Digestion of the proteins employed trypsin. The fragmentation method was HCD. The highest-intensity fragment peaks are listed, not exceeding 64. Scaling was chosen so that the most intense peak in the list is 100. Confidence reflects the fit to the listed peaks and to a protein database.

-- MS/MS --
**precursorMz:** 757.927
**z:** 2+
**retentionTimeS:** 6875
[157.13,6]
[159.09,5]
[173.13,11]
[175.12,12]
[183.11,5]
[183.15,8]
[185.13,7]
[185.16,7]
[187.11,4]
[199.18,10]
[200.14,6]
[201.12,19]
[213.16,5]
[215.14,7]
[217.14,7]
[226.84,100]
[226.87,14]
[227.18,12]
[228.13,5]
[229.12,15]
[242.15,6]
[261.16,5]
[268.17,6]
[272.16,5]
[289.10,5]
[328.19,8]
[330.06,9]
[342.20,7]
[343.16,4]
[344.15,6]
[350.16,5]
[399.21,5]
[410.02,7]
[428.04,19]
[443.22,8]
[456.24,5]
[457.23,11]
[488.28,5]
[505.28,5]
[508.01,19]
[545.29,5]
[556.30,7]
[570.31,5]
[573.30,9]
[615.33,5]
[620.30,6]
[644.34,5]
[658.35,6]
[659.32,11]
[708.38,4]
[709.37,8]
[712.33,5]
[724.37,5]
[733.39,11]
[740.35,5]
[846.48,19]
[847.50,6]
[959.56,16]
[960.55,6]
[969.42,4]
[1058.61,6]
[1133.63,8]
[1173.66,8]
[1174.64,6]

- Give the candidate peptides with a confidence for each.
  1. LDIDVILLDLNMK (0.99)

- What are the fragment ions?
  m/z 201.12: a2
m/z 229.12: b2
m/z 328.19: internal-IDV
m/z 342.20: b3
m/z 343.16: internal-DLN
m/z 344.15: internal-DID
m/z 456.24: internal-LDLN
m/z 457.23: b4
m/z 505.28: y4
m/z 556.30: b5
m/z 620.30: y5
m/z 733.39: y6
m/z 846.48: y7
m/z 959.56: y8
m/z 1173.66: y10